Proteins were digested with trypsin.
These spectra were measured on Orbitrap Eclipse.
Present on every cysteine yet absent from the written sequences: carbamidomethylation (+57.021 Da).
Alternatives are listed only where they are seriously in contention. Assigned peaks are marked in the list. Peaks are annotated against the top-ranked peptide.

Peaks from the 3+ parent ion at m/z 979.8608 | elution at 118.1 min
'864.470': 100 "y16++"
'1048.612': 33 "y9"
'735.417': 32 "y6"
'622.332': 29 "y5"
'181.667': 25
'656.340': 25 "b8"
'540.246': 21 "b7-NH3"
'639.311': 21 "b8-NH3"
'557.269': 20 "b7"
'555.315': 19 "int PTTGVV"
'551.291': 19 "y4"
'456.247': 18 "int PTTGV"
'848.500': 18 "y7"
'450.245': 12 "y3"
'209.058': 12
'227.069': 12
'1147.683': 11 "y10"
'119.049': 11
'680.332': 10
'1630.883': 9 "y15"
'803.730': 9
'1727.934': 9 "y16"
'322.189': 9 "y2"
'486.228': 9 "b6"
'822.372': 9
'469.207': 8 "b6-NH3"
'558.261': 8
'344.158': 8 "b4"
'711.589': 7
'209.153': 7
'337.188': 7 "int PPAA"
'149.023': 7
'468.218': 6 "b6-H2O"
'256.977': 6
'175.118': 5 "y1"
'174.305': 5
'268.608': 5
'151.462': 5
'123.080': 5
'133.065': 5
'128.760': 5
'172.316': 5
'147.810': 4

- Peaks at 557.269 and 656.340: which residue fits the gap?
  Here the gap is 99.071, a match for valine (V) with its residue mass of 99.068.

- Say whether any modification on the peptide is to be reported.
  None.

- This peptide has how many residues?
  Residues: 30.

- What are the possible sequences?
  ASNAAAAVPTTGVVPPAADEVSLLLATQFR (99%)

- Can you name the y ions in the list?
  y1, y2, y3, y4, y5, y6, y7, y9, y10, y15 and y16.